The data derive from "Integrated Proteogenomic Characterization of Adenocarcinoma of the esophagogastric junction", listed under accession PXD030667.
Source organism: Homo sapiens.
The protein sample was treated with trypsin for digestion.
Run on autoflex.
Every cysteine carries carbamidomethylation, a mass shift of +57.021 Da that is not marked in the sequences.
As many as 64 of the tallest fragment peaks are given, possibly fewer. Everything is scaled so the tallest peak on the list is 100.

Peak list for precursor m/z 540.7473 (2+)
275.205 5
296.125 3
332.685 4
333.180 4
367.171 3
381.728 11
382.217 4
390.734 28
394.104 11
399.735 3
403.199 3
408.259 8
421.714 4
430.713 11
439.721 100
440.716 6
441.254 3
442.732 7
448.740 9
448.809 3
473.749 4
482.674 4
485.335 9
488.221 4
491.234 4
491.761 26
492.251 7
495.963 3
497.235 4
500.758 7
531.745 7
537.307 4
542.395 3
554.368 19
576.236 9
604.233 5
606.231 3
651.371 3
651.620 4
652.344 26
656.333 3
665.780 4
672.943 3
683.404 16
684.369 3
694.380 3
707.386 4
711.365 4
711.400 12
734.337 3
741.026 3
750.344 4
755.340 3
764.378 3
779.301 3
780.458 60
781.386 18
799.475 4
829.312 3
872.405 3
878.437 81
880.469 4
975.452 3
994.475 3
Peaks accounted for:
* 439.72 = y(7)++
* 878.44 = y(7)
* 780.46 = y(7)-H3PO4
* 390.73 = y(7)-H3PO4++
* 491.76 = p-H3PO4++
* 652.34 = y(5)
* 554.37 = y(5)-H3PO4
* 781.39 = y(6)
* 683.40 = y(6)-H3PO4
* 430.71 = y(7)-H2O++
* 485.34 = y(4)
* 531.75 = p-H2O++
* 604.23 = internal-PES[+79.9663]PI
* 275.21 = y(2)
* 488.22 = y(8)-H2O++
* 497.24 = y(8)++
* 975.45 = y(8)-H2O
ID: SDPES[+79.9663]PIKK (0.99)
Molecular formula: C43H74N11O19P | Matched intensity: 67% | Bonds covered: 6 of 8 | Source protein: EH domain-binding protein 1 (EHBP1, Q8NDI1)